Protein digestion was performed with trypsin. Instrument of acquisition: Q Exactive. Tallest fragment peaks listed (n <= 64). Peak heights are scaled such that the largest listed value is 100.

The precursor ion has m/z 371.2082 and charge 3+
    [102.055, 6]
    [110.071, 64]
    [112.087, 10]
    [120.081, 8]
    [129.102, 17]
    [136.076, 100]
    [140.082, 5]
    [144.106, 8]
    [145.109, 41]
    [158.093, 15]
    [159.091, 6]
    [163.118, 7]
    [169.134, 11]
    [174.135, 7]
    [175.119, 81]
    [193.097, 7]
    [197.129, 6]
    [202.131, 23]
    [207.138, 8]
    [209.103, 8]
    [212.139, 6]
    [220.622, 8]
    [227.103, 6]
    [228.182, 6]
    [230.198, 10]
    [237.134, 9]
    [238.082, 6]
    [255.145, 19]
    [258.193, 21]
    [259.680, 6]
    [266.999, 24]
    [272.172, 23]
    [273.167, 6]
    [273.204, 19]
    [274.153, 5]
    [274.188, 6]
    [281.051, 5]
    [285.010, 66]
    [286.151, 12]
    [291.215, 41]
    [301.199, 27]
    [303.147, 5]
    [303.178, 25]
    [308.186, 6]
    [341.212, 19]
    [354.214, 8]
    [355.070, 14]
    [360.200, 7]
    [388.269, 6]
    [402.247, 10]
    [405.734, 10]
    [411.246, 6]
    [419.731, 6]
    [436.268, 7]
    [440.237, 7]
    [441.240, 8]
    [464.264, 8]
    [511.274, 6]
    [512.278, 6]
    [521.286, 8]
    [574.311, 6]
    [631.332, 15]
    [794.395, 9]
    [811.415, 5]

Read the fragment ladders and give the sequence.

Charge 3+ and m/z 371.2082 put the neutral mass of the precursor at 1110.603 Da.

y fragments, read from the C-terminus, starting with one water and one proton (19.018):
y1 175.119: +156.101 = R
y2 272.172: +97.053 = P
y(n) 811.415: +539.243 = a gap that this step does not resolve
What remains between the final y ion and the whole peptide (MH+)? 300.20 = perhaps R, or G + V, after taking off the terminal +144.10 (order unknown)

The b ions, taken from the N-terminus, build up from a proton (1.007):
b1 202.131: +201.124 = G with the terminal +144.10
b2 301.199: +99.068 = V
b3 464.264: +163.065 = Y
b4 521.286: +57.022 = G

Given the precursor mass, the b ion at 521.286 and the y ion at 272.172 break bonds that are 319.16 apart: perhaps R + Y (order unknown)

That gives [+144.1021]-GVYG(319.16 Da)PR; these steps do not settle the rest.

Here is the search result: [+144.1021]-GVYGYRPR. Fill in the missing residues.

Gap 319.16 -> YR (319.164)
Calculated mass 1110.606 Da; observed 1110.603 Da.

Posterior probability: 0.99
Ion assignments: 175.119 = y1 | 272.172 = y2 | 811.415 = y6 | 202.131 = b1 | 301.199 = b2 | 464.264 = b3 | 521.286 = b4 | 158.093 = y1-NH3 | 255.145 = y2-NH3 | 411.246 = y3-NH3 | 574.311 = y4-NH3 | 631.332 = y5-NH3 | 794.395 = y6-NH3 | 174.135 = a1 | 273.204 = a2 | 436.268 = a3 | 112.087 = Imm-R-NH3 | 136.076 = Imm-Y | 145.109 = whole tag